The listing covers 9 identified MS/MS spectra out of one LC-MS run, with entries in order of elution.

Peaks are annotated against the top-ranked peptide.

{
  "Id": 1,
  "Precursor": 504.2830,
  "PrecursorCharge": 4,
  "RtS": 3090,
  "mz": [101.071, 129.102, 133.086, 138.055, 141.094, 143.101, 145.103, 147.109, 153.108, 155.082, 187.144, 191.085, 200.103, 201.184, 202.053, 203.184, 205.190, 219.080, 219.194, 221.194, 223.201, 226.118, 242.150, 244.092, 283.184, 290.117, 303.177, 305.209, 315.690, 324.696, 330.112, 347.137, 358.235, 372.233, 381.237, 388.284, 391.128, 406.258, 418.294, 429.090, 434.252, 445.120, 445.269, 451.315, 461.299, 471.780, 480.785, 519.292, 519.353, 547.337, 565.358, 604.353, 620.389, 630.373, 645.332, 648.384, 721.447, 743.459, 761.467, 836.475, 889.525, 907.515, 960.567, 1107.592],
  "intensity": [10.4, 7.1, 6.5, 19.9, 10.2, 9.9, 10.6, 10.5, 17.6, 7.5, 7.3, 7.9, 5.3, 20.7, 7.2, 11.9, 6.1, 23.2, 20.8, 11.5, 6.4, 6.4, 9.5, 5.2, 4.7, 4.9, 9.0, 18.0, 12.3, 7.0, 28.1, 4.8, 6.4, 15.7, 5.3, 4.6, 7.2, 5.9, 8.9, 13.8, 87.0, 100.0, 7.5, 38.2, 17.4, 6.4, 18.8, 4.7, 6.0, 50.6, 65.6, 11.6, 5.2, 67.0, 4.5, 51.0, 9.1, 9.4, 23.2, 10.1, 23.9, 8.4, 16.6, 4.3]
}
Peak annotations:
m/z 451.315: y1
m/z 565.358: y2
m/z 283.184: y2^2+
m/z 721.447: y4
m/z 836.475: y5
m/z 907.515: y6
m/z 434.252: b1
m/z 547.337: b2
m/z 648.384: b3
m/z 761.467: b4
m/z 889.525: b5
m/z 960.567: b6
m/z 1107.592: b7
m/z 630.373: b3-18
m/z 743.459: b4-18
m/z 406.258: a1
m/z 620.389: a3
m/z 191.085: internal-AM[Oxidation]-28
m/z 200.103: internal-QA
m/z 219.080: internal-AM[Oxidation]
m/z 242.150: internal-LQ
m/z 244.092: internal-ADG
m/z 290.117: internal-AM[Oxidation]A
m/z 347.137: internal-QAM[Oxidation]
m/z 391.128: internal-M[Oxidation]ADG
m/z 101.071: imm Q
m/z 305.209: whole tag
Hits:
1. [iTRAQ8plex]-ELTLQAM[Oxidation]ADGVNK[iTRAQ8plex] (confidence 0.99)

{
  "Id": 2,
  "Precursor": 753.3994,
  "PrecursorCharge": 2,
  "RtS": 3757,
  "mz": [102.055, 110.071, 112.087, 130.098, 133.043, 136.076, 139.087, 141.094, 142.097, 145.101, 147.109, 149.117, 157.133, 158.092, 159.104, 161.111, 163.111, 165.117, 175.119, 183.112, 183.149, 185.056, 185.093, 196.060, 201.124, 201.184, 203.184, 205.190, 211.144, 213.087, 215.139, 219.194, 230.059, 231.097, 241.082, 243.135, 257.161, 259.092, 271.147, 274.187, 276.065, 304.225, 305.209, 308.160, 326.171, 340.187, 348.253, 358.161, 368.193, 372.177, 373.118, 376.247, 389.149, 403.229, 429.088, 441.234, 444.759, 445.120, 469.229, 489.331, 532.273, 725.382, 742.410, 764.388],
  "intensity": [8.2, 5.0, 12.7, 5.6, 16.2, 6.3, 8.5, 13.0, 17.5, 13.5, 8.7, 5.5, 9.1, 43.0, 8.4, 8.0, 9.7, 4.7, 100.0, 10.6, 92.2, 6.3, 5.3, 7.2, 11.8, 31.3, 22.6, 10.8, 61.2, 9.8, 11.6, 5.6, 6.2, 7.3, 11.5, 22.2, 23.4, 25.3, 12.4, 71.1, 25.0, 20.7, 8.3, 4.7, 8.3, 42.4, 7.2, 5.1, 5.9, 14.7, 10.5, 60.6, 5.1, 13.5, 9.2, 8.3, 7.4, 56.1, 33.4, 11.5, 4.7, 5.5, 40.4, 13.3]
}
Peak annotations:
m/z 175.119: y1
m/z 274.187: y2
m/z 403.229: y3
m/z 532.273: y4
m/z 742.410: y6
m/z 376.247: b1
m/z 489.331: b2
m/z 764.388: b4
m/z 158.092: y1-17
m/z 257.161: y2-17
m/z 725.382: y6-17
m/z 348.253: a1
m/z 326.171: internal-DPL
m/z 340.187: internal-PLE
m/z 358.161: internal-EEV
m/z 372.177: internal-LEE
m/z 373.118: internal-C[Carbamidomethyl]DP
m/z 389.149: internal-LC[Carbamidomethyl]D
m/z 469.229: internal-PLEE
m/z 102.055: imm E
m/z 112.087: imm R-17
m/z 133.043: imm C(cam)
m/z 305.209: whole tag
Hits:
1. [iTRAQ8plex]-ALC[Carbamidomethyl]DPLEEVR (confidence 0.99)

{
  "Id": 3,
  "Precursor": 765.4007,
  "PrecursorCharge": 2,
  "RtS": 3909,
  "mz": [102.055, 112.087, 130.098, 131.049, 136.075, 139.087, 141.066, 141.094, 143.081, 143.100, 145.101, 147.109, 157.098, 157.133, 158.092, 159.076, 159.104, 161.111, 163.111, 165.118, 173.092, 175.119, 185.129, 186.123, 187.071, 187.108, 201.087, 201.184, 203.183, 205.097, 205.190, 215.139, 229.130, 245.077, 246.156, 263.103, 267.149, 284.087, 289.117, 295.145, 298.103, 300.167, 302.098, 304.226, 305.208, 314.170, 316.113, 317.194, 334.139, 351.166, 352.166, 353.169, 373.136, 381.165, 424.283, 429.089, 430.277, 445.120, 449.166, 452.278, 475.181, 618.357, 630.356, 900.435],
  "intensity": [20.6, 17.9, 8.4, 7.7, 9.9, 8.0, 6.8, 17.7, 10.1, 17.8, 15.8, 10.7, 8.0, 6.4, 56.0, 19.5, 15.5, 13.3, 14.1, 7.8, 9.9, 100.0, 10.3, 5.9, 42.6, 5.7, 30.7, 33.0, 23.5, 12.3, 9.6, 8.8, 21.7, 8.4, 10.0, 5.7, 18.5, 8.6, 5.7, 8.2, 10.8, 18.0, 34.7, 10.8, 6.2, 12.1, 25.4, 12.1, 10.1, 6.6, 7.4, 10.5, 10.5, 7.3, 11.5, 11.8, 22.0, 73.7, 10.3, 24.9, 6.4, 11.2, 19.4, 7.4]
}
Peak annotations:
m/z 175.119: y1
m/z 246.156: y2
m/z 317.194: y3
m/z 430.277: y4
m/z 630.356: y6
m/z 452.278: b1
m/z 900.435: b5
m/z 158.092: y1-17
m/z 229.130: y2-17
m/z 300.167: y3-17
m/z 424.283: a1
m/z 284.087: internal-GED-18
m/z 298.103: internal-EDA-18
m/z 302.098: internal-GED
m/z 314.170: internal-AEI
m/z 316.113: internal-EDA
m/z 334.139: internal-FGE
m/z 373.136: internal-GEDA
m/z 449.166: internal-FGED
m/z 102.055: imm E
m/z 112.087: imm R-17
m/z 305.208: whole tag
Hits:
1. [iTRAQ8plex]-FFGEDAEIAAR (confidence 0.99)

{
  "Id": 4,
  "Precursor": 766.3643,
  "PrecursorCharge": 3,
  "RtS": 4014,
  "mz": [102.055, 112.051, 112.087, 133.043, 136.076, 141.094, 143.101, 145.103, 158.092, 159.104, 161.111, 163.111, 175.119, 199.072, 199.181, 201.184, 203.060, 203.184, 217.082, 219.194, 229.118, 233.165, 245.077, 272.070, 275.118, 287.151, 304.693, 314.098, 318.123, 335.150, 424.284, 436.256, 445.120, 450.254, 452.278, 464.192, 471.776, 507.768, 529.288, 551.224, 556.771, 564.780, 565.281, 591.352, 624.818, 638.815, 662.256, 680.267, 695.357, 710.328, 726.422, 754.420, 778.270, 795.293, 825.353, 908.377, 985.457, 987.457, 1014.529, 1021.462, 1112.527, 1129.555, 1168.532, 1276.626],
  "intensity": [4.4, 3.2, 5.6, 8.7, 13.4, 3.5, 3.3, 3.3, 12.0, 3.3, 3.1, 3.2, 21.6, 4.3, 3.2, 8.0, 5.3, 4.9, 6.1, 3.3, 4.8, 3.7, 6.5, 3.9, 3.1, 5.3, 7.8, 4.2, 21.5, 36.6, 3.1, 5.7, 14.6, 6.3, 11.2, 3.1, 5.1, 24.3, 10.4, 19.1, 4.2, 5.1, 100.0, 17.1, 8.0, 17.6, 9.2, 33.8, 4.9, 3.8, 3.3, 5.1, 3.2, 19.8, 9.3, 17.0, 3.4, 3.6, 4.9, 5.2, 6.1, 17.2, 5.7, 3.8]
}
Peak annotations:
m/z 175.119: y1
m/z 335.150: y2
m/z 464.192: y3
m/z 551.224: y4
m/z 680.267: y5
m/z 795.293: y6
m/z 908.377: y7
m/z 1021.462: y8
m/z 1168.532: y9
m/z 452.278: b1
m/z 304.693: b2^2+
m/z 450.254: b4^2+
m/z 1014.529: b5
m/z 507.768: b5^2+
m/z 1129.555: b6
m/z 565.281: b6^2+
m/z 1276.626: b7
m/z 638.815: b7^2+
m/z 695.357: b8^2+
m/z 158.092: y1-17
m/z 318.123: y2-17
m/z 662.256: y5-18
m/z 778.270: y6-17
m/z 591.352: b2-17
m/z 754.420: b3-17
m/z 1112.527: b6-17
m/z 556.771: b6-17^2+
m/z 424.284: a1
m/z 199.072: internal-ES-18
m/z 217.082: internal-ES
m/z 229.118: internal-LD
m/z 245.077: internal-DE
m/z 102.055: imm E
m/z 112.087: imm R-17
m/z 133.043: imm C(cam)
m/z 136.076: imm Y
Hits:
1. [iTRAQ8plex]-FRYQDDFLLDESEC[Carbamidomethyl]R (confidence 0.99)

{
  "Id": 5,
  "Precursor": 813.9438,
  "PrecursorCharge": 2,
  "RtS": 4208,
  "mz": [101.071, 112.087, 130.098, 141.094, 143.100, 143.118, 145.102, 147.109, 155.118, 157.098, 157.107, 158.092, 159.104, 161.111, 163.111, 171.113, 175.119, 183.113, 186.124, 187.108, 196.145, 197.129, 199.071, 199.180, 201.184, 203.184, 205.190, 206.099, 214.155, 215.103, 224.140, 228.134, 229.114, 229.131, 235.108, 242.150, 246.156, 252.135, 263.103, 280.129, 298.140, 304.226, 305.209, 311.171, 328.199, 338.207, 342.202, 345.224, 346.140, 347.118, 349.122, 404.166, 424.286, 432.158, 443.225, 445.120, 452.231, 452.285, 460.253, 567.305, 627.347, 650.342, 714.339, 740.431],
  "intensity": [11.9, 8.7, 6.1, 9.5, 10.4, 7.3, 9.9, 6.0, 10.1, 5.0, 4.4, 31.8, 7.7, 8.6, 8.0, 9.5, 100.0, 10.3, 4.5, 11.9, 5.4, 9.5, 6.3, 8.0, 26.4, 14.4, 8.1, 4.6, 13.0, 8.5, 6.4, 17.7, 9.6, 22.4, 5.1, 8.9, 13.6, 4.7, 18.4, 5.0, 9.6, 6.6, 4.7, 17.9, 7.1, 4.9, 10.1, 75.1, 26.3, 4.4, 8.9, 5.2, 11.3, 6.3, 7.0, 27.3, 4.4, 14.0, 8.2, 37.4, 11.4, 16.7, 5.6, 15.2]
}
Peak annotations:
m/z 175.119: y1
m/z 246.156: y2
m/z 345.224: y3
m/z 460.253: y4
m/z 452.285: b1
m/z 567.305: b2
m/z 714.339: b3
m/z 157.107: y1-18
m/z 158.092: y1-17
m/z 229.131: y2-17
m/z 328.199: y3-17
m/z 443.225: y4-17
m/z 650.342: b3-64
m/z 424.286: a1
m/z 342.202: internal-LID
m/z 101.071: imm Q
m/z 112.087: imm R-17
m/z 305.209: whole tag
Hits:
1. [iTRAQ8plex]-FDM[Oxidation]VQLIDVAR (confidence 0.99)

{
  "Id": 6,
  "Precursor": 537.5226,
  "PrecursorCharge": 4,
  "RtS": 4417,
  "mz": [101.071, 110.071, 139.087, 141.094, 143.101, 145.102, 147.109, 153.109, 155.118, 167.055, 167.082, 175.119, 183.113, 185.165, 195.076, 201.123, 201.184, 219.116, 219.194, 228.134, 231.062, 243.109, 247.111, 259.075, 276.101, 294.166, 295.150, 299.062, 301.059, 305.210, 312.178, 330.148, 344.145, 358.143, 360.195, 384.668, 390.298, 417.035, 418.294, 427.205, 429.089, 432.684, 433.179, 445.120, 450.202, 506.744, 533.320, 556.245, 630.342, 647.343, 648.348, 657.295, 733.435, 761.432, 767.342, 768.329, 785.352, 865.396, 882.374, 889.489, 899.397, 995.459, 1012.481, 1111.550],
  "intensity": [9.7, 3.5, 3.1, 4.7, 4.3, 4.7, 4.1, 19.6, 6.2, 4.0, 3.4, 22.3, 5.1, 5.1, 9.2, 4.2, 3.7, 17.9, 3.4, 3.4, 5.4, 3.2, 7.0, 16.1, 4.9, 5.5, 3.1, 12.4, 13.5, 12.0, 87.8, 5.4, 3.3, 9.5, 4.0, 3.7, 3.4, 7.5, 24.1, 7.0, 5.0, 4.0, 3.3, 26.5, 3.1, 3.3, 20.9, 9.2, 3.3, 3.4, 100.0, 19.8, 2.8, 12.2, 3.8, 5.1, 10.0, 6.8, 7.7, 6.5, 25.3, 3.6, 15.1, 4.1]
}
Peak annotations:
m/z 175.119: y1
m/z 312.178: y2
m/z 427.205: y3
m/z 556.245: y4
m/z 657.295: y5
m/z 785.352: y6
m/z 899.397: y7
m/z 450.202: y7^2+
m/z 1012.481: y8
m/z 506.744: y8^2+
m/z 1111.550: y9
m/z 865.396: y14^2+
m/z 418.294: b1
m/z 533.320: b2
m/z 648.348: b3
m/z 761.432: b4
m/z 889.489: b5
m/z 294.166: y2-18
m/z 295.150: y2-17
m/z 767.342: y6-18
m/z 768.329: y6-17
m/z 384.668: y6-17^2+
m/z 882.374: y7-17
m/z 995.459: y8-17
m/z 630.342: b3-18
m/z 390.298: a1
m/z 733.435: a4
m/z 219.116: internal-M[Oxidation]V-28
m/z 228.134: internal-LN
m/z 231.062: internal-DD
m/z 243.109: internal-NQ
m/z 247.111: internal-M[Oxidation]V
m/z 276.101: internal-QM[Oxidation]
m/z 344.145: internal-DDL
m/z 360.195: internal-M[Oxidation]VL
m/z 101.071: imm Q
m/z 110.071: imm H
m/z 305.210: whole tag
Hits:
1. [iTRAQ8plex]-IDDLQM[Oxidation]VLNQTEDHR (confidence 0.99)

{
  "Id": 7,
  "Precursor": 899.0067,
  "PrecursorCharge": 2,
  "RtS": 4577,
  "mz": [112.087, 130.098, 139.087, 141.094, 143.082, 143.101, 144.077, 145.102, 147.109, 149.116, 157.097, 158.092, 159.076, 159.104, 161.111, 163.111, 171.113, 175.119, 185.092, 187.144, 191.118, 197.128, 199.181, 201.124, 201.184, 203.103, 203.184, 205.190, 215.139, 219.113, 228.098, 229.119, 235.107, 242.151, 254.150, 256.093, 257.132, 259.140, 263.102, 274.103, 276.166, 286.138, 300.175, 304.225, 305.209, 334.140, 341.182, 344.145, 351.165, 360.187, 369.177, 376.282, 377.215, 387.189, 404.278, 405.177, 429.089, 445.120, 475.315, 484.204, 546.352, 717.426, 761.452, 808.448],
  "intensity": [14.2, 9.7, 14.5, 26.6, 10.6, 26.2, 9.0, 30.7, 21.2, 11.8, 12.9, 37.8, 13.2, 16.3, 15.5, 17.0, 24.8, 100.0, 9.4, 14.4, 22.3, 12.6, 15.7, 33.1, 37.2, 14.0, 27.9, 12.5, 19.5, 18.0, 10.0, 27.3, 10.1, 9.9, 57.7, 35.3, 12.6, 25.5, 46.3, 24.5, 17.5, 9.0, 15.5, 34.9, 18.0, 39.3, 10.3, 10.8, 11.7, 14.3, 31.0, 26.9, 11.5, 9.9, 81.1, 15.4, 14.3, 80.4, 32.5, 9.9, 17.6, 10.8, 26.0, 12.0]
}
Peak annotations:
m/z 175.119: y1
m/z 276.166: y2
m/z 377.215: y3
m/z 761.452: y7
m/z 404.278: b1
m/z 475.315: b2
m/z 546.352: b3
m/z 808.448: b5
m/z 158.092: y1-17
m/z 259.140: y2-17
m/z 360.187: y3-17
m/z 376.282: a1
m/z 256.093: internal-DGT-18
m/z 274.103: internal-DGT
m/z 286.138: internal-LDG
m/z 334.140: internal-AFD
m/z 344.145: internal-DLD
m/z 387.189: internal-LDGT
m/z 405.177: internal-AAFD
m/z 112.087: imm R-17
m/z 305.209: whole tag
Hits:
1. [iTRAQ8plex]-VAAFDLDGTLITTR (confidence 0.99)

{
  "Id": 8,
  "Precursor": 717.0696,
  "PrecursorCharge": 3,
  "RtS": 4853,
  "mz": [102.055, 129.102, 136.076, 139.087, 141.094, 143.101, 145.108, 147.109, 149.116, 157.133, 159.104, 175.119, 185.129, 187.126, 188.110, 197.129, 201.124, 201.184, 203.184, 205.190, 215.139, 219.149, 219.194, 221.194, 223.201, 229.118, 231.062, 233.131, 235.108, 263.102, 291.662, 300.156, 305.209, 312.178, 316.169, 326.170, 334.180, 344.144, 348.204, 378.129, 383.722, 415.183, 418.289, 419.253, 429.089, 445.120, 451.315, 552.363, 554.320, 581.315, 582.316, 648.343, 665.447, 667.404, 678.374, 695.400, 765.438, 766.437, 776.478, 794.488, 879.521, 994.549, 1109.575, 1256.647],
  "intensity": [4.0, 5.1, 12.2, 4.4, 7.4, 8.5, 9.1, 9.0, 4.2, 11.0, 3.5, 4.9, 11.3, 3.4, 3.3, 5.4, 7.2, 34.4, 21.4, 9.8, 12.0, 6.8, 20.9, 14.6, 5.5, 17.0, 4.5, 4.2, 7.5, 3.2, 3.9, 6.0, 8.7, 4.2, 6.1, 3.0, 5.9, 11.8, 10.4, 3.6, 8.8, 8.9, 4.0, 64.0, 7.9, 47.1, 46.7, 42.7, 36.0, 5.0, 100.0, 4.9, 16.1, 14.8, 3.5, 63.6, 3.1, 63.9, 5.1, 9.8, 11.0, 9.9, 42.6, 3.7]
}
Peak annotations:
m/z 451.315: y1
m/z 552.363: y2
m/z 665.447: y3
m/z 794.488: y4
m/z 419.253: b1
m/z 582.316: b2
m/z 695.400: b3
m/z 766.437: b4
m/z 879.521: b5
m/z 994.549: b6
m/z 1109.575: b7
m/z 1256.647: b8
m/z 776.478: y4-18
m/z 678.374: b3-17
m/z 554.320: a2
m/z 667.404: a3
m/z 157.133: internal-IA-28
m/z 185.129: internal-IA
m/z 197.129: internal-LT-18
m/z 201.124: internal-LD-28
m/z 215.139: internal-LT
m/z 229.118: internal-LD
m/z 231.062: internal-DD
m/z 235.108: internal-DF-28
m/z 263.102: internal-DF
m/z 300.156: internal-ALD
m/z 344.144: internal-LDD
m/z 378.129: internal-DDF
m/z 415.183: internal-ALDD
m/z 102.055: imm E
m/z 136.076: imm Y
m/z 305.209: whole tag
Hits:
1. [iTRAQ8plex]-NYIALDDFVELTK[iTRAQ8plex] (confidence 0.99)

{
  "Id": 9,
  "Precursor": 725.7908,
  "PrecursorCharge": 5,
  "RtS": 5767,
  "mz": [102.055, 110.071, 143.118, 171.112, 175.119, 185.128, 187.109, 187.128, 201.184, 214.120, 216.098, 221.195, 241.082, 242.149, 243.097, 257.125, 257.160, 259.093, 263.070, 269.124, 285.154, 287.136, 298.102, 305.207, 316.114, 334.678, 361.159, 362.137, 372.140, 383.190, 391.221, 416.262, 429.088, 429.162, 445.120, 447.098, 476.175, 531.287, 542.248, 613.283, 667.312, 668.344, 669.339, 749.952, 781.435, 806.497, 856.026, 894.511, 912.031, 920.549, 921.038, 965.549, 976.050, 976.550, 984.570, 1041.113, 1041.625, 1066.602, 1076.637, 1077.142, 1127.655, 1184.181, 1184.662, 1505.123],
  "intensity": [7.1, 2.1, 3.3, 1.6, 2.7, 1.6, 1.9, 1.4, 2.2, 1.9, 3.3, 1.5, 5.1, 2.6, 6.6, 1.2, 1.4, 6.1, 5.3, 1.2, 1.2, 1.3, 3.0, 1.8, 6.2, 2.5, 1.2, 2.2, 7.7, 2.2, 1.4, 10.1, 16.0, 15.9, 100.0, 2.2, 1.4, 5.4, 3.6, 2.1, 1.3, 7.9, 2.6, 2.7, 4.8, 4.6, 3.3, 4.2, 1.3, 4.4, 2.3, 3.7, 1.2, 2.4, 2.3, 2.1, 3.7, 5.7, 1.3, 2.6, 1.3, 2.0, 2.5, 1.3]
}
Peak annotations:
m/z 175.119: y1
m/z 416.262: y4
m/z 531.287: y5
m/z 668.344: y6
m/z 334.678: y6^2+
m/z 781.435: y7
m/z 391.221: y7^2+
m/z 894.511: y8
m/z 965.549: y9
m/z 1066.602: y10
m/z 749.952: y11^2+
m/z 806.497: y12^2+
m/z 856.026: y13^2+
m/z 920.549: y14^2+
m/z 984.570: y15^2+
m/z 1041.113: y16^2+
m/z 1076.637: y17^2+
m/z 1184.181: y19^2+
m/z 243.097: b2
m/z 372.140: b3
m/z 429.162: b4
m/z 542.248: b5
m/z 613.283: b6
m/z 912.031: y14-17^2+
m/z 976.050: y15-17^2+
m/z 214.120: internal-GGV
m/z 242.149: internal-GIA
m/z 257.125: internal-AAGG
m/z 269.124: internal-NTA-18
m/z 285.154: internal-AGGV
m/z 287.136: internal-NTA
m/z 298.102: internal-EEG-18
m/z 316.114: internal-EEG
m/z 361.159: internal-GGVM[Oxidation]
m/z 362.137: internal-VM[Oxidation]D
m/z 476.175: internal-M[Oxidation]DVN
m/z 102.055: imm E
m/z 110.071: imm H
m/z 305.207: whole tag
m/z 669.339: y6 isotope
m/z 921.038: y14^2+ isotope
m/z 976.550: y15-17^2+ isotope
m/z 1041.625: y16^2+ isotope
m/z 1077.142: y17^2+ isotope
Hits:
1. [Acetyl]-AEEGIAAGGVM[Oxidation]DVNTALQEVLK[iTRAQ8plex]TALIHDGLAR (confidence 0.99)

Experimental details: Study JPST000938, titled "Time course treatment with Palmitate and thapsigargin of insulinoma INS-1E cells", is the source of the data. Organism: Rattus rattus. Enzymatic digestion was performed using trypsin. Mass spectrometer LTQ Orbitrap Velos, fragmentation HCD.